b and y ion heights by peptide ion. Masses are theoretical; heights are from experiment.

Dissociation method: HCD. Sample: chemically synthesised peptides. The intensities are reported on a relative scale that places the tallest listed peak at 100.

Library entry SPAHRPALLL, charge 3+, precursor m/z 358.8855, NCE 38
132.102  100% y1
185.092  37% b2
245.186  4% y2
256.129  10% b3
275.148  14% b5^2
323.675  17% b6^2
359.193  52% b7^2
393.188  12% b4
415.735  5% b8^2
549.289  33% b5
717.379  52% b7
830.463  17% b8

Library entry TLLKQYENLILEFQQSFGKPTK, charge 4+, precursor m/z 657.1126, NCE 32
147.113  12% y1
215.139  51% b2
248.160  4% y2
328.223  7% b3
345.213  52% y3
382.719  2% y7^2
438.745  6% b7^2
456.318  2% b4
473.308  3% y4
495.766  24% b8^2
510.777  5% y9^2
530.330  12% y5
552.308  18% b9^2
584.311  38% y10^2
648.833  41% y11^2
677.398  14% y6
705.375  100% y12^2
747.440  8% b6
761.917  47% y13^2
764.430  31% y7
766.742  5% y19^3
804.437  5% y20^3
818.459  7% y14^2
875.480  16% y15^2
876.483  23% b7
892.489  26% y8
990.525  32% b8
1020.547  15% y9
1021.533  10% y17^2
1085.563  7% y18^2
1103.609  18% b9
1167.616  18% y10
1216.694  3% b10
1296.658  8% y11
1409.742  6% y12

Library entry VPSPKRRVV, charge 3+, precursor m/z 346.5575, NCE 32
118.086  1% y1
197.128  1% b2
217.155  1% y2
329.230  1% y5^2
373.256  2% y3
377.756  23% y6^2
411.259  5% b7^2
421.272  43% y7^2
460.793  10% b8^2
469.798  100% y8^2
529.357  1% y4
657.452  1% y5
754.505  3% y6
841.537  1% y7

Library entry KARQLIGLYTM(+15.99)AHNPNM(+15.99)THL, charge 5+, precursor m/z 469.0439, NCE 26
132.102  26% y1
269.161  16% y2
299.195  6% b5^2
355.737  8% b6^2
356.240  5% b3
364.673  31% y6^2
370.208  7% y3
384.248  16% b7^2
399.843  3% y10^3
433.525  4% y11^3
440.790  100% b8^2
490.224  5% y8^2
517.244  25% y4
522.322  31% b9^2
525.743  11% y9^2
538.624  37% b14^3
572.846  5% b10^2
599.261  24% y10^2
649.784  25% y11^2
728.340  13% y6
767.489  8% b7